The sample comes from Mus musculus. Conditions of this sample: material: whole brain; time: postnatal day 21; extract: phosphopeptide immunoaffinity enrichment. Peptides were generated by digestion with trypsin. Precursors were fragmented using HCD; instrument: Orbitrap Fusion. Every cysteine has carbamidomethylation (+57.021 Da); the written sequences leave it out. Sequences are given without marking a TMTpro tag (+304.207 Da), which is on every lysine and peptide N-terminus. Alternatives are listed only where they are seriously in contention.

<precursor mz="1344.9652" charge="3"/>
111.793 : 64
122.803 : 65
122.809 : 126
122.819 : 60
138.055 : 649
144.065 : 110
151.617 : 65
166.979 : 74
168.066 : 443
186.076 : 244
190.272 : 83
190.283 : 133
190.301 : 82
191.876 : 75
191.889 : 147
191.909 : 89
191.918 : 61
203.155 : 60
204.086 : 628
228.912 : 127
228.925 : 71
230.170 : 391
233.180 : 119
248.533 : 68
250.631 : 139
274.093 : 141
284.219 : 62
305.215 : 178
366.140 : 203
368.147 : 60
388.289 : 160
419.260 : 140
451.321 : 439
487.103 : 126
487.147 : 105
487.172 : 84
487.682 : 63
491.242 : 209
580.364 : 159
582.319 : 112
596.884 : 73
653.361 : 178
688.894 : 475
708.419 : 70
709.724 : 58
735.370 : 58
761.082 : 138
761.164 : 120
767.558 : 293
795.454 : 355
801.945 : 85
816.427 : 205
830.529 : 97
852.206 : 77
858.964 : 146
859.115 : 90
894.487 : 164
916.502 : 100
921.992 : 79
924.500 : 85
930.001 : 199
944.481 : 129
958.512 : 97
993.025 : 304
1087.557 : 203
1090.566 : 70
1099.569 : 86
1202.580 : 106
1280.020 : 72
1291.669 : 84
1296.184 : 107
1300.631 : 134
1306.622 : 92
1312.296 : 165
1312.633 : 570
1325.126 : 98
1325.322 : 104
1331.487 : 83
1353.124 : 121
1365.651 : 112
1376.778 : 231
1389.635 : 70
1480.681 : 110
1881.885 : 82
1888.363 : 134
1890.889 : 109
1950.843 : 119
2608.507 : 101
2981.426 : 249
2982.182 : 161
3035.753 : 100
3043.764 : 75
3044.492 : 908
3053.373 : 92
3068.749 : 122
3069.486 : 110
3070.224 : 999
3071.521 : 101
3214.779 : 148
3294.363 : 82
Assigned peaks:
y1 +K: 451.321
y2 +E: 580.364
y3 +Q: 708.419
y4 +S: 795.454
y5 +E: 924.500
y6 +Y: 1087.557
y7 +D: 1202.580
y8 +Y: 1365.651
y9 +D: 1480.681
y13: 1950.843
b1 +N: 419.260
b2 +Y: 582.319
b3 +A: 653.361
b4 +Y: 816.427
b5 +Q: 944.481
b6 +K: 1376.778
b6 2+: 688.894
b8 2+ +PE: 801.945
b9 2+ +N: 858.964
b10 2+ +A: 894.487
b11 2+ +A: 930.001
b12 2+ +G: 958.512
b13-H3PO4 2+: 993.025
precursor-H3PO4 3+: 1312.296
tag ion: 305.215
precursor-H3PO4 3+ 13C: 1312.633
Putative peptide: NYAYQKPENAAGS[Phospho]PDEEDYDYESQEK, probability 0.99
Modified residues: phosphorylation on S13
Formula: C154[13C]21H258N35[15N]6O65P
Error: +8.2 ppm
Cleavages seen: 21 of 25
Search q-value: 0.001
From protein: Microtubule-associated protein 1B (Map1b, P14873)
Protein positions: 1865-1890
Taxon: Mus musculus
Precursor neutral mass: 4031.874 Da
Residues whose order the peaks leave open: P7-E8, P14-E17